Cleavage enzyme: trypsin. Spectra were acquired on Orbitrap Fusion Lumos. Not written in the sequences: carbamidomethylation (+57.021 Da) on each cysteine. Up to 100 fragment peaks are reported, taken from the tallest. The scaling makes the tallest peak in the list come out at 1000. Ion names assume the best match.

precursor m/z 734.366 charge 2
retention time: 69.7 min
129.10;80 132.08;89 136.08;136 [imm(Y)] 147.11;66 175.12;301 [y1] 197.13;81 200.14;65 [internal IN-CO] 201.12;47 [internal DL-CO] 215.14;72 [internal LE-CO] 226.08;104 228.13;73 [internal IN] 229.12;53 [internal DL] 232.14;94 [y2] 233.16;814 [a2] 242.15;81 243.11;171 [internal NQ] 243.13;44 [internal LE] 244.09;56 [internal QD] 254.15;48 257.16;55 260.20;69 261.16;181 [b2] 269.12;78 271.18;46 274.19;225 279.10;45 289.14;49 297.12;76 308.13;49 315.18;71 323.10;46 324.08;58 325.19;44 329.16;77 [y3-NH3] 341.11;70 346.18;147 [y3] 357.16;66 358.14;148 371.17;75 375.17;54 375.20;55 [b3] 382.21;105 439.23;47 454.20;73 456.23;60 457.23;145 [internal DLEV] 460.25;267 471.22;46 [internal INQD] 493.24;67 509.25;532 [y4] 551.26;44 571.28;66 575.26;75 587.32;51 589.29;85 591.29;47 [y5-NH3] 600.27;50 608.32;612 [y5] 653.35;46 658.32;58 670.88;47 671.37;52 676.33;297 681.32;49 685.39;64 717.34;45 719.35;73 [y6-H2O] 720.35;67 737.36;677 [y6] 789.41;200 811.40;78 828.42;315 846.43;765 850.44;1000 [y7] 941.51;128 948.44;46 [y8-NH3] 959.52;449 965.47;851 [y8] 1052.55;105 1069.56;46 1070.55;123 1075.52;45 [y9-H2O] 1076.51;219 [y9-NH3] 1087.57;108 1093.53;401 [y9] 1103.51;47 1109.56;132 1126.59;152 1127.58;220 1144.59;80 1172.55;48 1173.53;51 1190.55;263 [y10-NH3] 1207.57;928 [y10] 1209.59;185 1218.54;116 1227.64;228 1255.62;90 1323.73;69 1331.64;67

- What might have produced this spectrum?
  1. FINQDLEVYNGR (prob. 99%)

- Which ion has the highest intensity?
  The ion observed at m/z 850.44 is y7. It represents the last 7 residues (LEVYNGR), charge 1+.